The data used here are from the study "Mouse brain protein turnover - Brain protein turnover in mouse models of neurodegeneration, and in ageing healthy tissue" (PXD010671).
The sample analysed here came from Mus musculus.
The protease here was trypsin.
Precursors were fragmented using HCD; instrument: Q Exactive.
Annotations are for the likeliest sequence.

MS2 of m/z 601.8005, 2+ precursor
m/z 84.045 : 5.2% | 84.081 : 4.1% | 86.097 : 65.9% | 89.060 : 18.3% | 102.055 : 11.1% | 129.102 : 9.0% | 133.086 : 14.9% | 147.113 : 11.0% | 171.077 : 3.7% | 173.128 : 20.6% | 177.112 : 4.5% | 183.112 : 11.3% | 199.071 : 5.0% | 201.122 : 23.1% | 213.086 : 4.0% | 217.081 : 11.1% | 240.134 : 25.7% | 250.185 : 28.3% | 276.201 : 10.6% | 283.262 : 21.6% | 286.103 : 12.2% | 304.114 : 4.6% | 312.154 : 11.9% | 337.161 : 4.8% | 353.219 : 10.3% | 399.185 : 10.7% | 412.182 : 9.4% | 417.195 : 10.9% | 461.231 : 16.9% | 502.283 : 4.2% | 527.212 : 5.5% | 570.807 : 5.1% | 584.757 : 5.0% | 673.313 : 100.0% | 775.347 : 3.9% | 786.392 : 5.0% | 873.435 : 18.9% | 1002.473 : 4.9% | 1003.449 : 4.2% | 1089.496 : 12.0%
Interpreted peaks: y1+ +K (147.113), y4+ +AQD (461.231), y6+ +PD (673.313), y6++ (337.161), y7+ +L (786.392), y8+ +S (873.435), y9+ +E (1002.473), y10+ +S (1089.496), b2+ +LS (201.122), b4+ +ES (417.195), y1-H2O+ (129.102), b2-H2O+ (183.112), b3-H2O+ (312.154), b4-H2O+ (399.185), a2+ (173.128), int SE-H2O (199.071), int PD (213.086), int SE (217.081), int SES-H2O (286.103), int SES (304.114), int PDAQ (412.182), imm. E-H2O (84.045), imm. K-NH3 (84.081), imm. L/I (86.097), imm. E (102.055)
Sequences that fit:
#1 LSESLPDAQDK, probability 99%
Mods: none; Molecular formula: C50H83N13O21; Theoretical neutral mass: 1201.5826 Da; Explained intensity: 71%; Backbone bonds with an ion: 7 of 10; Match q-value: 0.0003; Taxon: Mus musculus; Observed mass: 1201.586 Da